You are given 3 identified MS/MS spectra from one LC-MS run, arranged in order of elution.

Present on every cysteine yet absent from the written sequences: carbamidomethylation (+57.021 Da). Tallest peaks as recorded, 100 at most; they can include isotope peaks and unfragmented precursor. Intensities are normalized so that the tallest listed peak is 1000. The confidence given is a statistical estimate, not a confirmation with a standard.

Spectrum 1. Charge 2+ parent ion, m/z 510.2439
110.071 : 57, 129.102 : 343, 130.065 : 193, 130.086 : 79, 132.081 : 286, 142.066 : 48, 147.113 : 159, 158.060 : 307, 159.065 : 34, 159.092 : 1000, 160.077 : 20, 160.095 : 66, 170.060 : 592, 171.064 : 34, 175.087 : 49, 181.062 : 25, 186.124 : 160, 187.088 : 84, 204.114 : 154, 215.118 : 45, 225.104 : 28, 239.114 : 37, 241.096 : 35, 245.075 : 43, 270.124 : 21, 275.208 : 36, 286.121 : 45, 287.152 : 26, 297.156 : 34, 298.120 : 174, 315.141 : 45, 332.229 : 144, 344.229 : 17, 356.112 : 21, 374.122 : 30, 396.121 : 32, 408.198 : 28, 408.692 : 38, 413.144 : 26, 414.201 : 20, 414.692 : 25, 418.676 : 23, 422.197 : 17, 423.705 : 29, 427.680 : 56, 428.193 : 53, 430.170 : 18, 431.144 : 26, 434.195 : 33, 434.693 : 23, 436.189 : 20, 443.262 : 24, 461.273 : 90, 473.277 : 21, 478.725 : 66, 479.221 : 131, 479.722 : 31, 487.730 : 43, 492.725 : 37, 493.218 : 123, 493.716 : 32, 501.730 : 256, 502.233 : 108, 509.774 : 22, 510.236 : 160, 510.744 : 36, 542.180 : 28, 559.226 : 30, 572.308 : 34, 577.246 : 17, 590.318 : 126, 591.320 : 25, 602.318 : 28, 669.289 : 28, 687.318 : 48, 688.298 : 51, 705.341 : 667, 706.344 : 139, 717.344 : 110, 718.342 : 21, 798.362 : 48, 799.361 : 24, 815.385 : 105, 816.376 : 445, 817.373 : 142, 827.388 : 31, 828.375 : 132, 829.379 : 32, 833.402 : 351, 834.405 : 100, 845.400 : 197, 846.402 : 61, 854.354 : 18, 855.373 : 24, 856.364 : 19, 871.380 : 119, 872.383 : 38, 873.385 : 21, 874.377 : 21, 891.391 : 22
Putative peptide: WQDEEGKK, almost certain, 99%
Calculated mass: 1018.4720 Da
Error: +1.2 ppm
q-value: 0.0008
Protein match: Large ribosomal subunit protein uL3 (rpl3, Q6Q418)
Position in protein: 137-144
Organism: Danio rerio
Ion assignments: y1 at 147.11 | y2 at 275.21 | y3 at 332.23 | y4 at 461.27 | y5 at 590.32 | y6 at 705.34 | y7 at 833.40 | b3 at 430.17 | y1-H2O at 129.10 | y1-NH3 at 130.09 | y4-H2O at 443.26 | y5-H2O at 572.31 | y7-H2O at 815.39 | y7-NH3 at 816.38 | y7-H2O^2 at 408.20 | y7-NH3^2 at 408.69 | b2-NH3 at 298.12 | b3-NH3 at 413.14 | b7-H2O at 855.37 | a2 at 287.15 | parent-NH3^2 at 501.73 | GK internal at 186.12 | DE internal at 245.08 | DEE-H2O internal at 356.11 | DEE internal at 374.12 | DEEG internal at 431.14 | immonium W at 159.09 | immonium W iso1 at 160.10 | parent-NH3^2 iso1 at 502.23 | y5 iso1 at 591.32 | y6 iso1 at 706.34 | y7-NH3 iso1 at 817.37 | y7 iso1 at 834.41

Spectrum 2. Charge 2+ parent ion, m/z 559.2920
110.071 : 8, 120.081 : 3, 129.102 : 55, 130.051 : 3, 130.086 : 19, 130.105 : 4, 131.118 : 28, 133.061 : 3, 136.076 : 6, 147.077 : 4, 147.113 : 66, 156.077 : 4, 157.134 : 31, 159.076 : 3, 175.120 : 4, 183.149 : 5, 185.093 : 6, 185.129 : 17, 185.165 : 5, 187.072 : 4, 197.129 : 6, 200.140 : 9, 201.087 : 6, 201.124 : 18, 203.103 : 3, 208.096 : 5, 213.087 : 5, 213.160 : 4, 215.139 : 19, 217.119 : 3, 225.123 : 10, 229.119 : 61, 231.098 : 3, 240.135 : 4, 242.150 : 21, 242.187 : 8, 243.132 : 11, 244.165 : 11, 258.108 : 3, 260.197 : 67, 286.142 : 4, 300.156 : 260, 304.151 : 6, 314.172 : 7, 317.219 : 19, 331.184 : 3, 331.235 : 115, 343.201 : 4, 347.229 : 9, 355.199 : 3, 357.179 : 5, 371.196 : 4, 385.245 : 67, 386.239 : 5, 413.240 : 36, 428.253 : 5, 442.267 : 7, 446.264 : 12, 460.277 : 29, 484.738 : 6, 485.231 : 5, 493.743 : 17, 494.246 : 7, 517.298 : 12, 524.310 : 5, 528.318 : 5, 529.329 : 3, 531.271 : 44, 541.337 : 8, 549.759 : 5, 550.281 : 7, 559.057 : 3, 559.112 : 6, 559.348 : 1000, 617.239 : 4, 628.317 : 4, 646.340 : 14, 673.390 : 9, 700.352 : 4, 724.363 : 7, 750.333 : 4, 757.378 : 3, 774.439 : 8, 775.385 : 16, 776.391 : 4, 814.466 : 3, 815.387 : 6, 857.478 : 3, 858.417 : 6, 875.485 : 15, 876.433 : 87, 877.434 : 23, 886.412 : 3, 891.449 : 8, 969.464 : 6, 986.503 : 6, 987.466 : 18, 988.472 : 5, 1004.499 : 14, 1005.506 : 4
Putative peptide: IQTEEAEGLK, almost certain, 99%
Calculated mass: 1116.5663 Da
Error: +2.8 ppm
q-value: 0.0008
Protein match: Lipase maturation factor 1 isoform X2 (lmf1, A0AC58GWJ9)
Position in protein: 354-363
Organism: Danio rerio
Ion assignments: y1 at 147.11 | y2 at 260.20 | y3 at 317.22 | y4 at 446.26 | y5 at 517.30 | y6 at 646.34 | y7 at 775.39 | y8 at 876.43 | y9 at 1004.50 | b2 at 242.15 | b3 at 343.20 | y1-H2O at 129.10 | y1-NH3 at 130.09 | y2-H2O at 242.19 | y4-H2O at 428.25 | y7-H2O at 757.38 | y8-H2O at 858.42 | y9-NH3 at 987.47 | y9-H2O^2 at 493.74 | b2-NH3 at 225.12 | parent-H2O^2 at 550.28 | AEG internal at 258.11 | EGL internal at 300.16 | AEGL internal at 371.20 | y1-H2O iso1 at 130.11 | y9-H2O^2 iso1 at 494.25 | y7 iso1 at 776.39 | y8 iso1 at 877.43 | y9-NH3 iso1 at 988.47 | y9 iso1 at 1005.51

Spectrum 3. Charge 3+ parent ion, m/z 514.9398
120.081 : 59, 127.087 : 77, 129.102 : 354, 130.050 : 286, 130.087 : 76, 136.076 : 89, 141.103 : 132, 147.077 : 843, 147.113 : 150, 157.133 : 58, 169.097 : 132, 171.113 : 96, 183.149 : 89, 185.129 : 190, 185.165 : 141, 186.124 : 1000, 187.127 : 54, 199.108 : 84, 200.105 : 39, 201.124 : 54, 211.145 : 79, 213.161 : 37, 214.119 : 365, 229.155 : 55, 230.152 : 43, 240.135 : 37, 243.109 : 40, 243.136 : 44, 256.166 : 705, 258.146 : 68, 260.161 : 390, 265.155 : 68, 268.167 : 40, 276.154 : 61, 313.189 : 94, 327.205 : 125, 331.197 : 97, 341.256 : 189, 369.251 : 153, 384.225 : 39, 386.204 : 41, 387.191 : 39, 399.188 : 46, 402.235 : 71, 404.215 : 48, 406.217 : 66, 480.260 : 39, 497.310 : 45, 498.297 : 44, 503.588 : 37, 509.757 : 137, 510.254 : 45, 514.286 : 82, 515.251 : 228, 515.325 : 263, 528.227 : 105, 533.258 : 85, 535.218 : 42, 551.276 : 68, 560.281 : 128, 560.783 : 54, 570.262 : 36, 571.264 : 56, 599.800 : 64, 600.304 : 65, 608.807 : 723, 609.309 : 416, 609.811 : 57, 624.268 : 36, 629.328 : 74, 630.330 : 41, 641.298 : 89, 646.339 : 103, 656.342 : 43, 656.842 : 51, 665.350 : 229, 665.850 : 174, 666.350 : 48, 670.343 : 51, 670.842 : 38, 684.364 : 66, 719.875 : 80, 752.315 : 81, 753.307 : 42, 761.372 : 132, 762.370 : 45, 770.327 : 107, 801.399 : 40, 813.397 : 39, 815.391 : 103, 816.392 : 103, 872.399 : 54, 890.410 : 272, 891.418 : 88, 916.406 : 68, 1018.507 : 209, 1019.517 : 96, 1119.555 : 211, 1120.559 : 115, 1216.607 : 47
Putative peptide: NVLPTKEDIEQEK, almost certain, 99%
Calculated mass: 1541.7937 Da
Error: +2.5 ppm
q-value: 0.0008
Protein match: Thymosin beta (tmsb1, A0A097)
Position in protein: 27-39
Organism: Danio rerio
Ion assignments: y1 at 147.11 | y2 at 276.15 | y3 at 404.22 | y4 at 533.26 | y5 at 646.34 | y6 at 761.37 | y7 at 890.41 | y8 at 1018.51 | y8^2 at 509.76 | y9 at 1119.56 | y9^2 at 560.28 | y10 at 1216.61 | y10^2 at 608.81 | y11^2 at 665.35 | b2 at 214.12 | b3 at 327.21 | y1-H2O at 129.10 | y1-NH3 at 130.09 | y2-H2O at 258.15 | y3-H2O at 386.20 | y3-NH3 at 387.19 | y7-H2O at 872.40 | y9-H2O^2 at 551.28 | y10-H2O^2 at 599.80 | y11-H2O^2 at 656.34 | y11-NH3^2 at 656.84 | a2 at 186.12 | a2 iso1 at 187.13 | y9^2 iso1 at 560.78 | y10-H2O^2 iso1 at 600.30 | y10^2 iso1 at 609.31 | y10^2 iso2 at 609.81 | y11^2 iso1 at 665.85 | y11^2 iso2 at 666.35 | y6 iso1 at 762.37 | y7 iso1 at 891.42 | y8 iso1 at 1019.52 | y9 iso1 at 1120.56

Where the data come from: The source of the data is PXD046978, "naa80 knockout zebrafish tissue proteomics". The sample derives from Danio rerio. Proteins were proteolysed with trypsin. MS/MS on Orbitrap Exploris 480, fragmentation by HCD.